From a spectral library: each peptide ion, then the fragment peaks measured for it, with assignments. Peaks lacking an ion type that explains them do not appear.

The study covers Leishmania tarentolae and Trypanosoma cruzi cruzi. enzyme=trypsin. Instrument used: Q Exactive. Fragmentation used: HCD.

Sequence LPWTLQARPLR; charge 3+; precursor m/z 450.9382
112.087 3 imm R-NH3
158.093 4 y1-NH3+
159.092 21 imm W
175.119 28 y1+
183.149 18 a2+
211.144 10 b2+
256.144 24 internal PW-CO
284.139 17 internal PW
370.729 3 y6++
385.187 3 internal PWT
385.256 9 y3+
413.243 37 y10+++
427.272 8 y7++
477.795 62 y8++
561.831 5 y9-H2O++
562.330 5 y9-H2O++ 13C
570.835 100 y9++
595.369 6 y5-NH3+
610.847 3 y10-NH3++
619.362 30 y10++
723.424 7 y6-NH3+
836.514 6 y7-NH3+
937.562 4 y8-NH3+
Confidence: confident

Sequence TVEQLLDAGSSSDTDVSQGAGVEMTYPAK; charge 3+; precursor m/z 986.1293
216.097 11 internal SQ
218.150 13 y2+
273.119 8 internal SQG
315.202 100 y3+
330.166 9 b3+
458.224 23 b4+
470.262 7 internal VEQL
478.265 26 y4+
489.240 9 y9-H2O++
553.296 14 b5-H2O+
571.306 19 b5+
579.314 11 y5+
666.381 9 b6-H2O+
684.393 12 b6+
710.353 18 y6+
839.397 25 y7+
870.459 14 b8+
938.464 11 y8+
995.485 37 y9+
1066.517 12 y10+
1123.547 46 y11+
1338.628 26 y13+
1519.664 10 b15+
Confidence: confident

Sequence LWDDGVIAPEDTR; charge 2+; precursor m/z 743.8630
159.092 27 imm W
175.119 9 y1+
272.126 17 internal DGV
272.175 45 a2+
276.167 90 y2+
288.082 8 internal DDG
300.171 36 b2+
302.113 10 internal WD
385.209 6 internal DGVI
387.151 17 internal DDGV
391.194 7 y3+
415.197 11 b3+
417.141 7 internal WDD
530.225 7 b4+
587.247 6 b5+
600.264 7 y5-NH3+
617.289 53 y5+
658.324 10 a6+
686.317 7 b6+
688.327 69 y6+
801.411 100 y7+
900.478 13 y8+
957.499 32 y9+
1072.528 24 y10+
1187.556 66 y11+
Confidence: confident

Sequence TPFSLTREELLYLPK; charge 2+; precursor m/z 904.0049
129.102 14 y1-H2O+
130.087 4 y1-NH3+
136.076 25 imm Y
147.113 14 y1+
171.113 2 a2+
183.149 1 internal LP-CO
199.108 2 b2+
211.144 2 internal LP
226.155 17 y2-H2O+
227.139 1 y2-NH3+
244.165 100 y2+
357.250 10 y3+
520.312 4 y4+
633.400 1 y5+
644.350 1 b11++
746.475 1 y6+
1061.525 3 b9+
1174.606 6 b10+
1259.705 1 a11+
1287.693 12 b11+
1450.759 14 b12+
1535.841 11 a13+
1563.843 24 b13+
Confidence: confident

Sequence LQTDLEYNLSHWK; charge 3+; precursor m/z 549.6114
129.102 27 y1-H2O+
130.087 15 y1-NH3+
136.076 100 imm Y
147.112 14 y1+
159.091 11 imm W
225.123 18 b2-NH3+
242.149 36 b2+
330.165 14 internal TDL
333.192 23 y2+
441.201 13 b4-NH3+
470.253 16 y3+
557.285 33 y4+
670.367 12 y5+
784.410 25 y6+
947.476 29 y7+
1076.517 14 y8+
Confidence: confident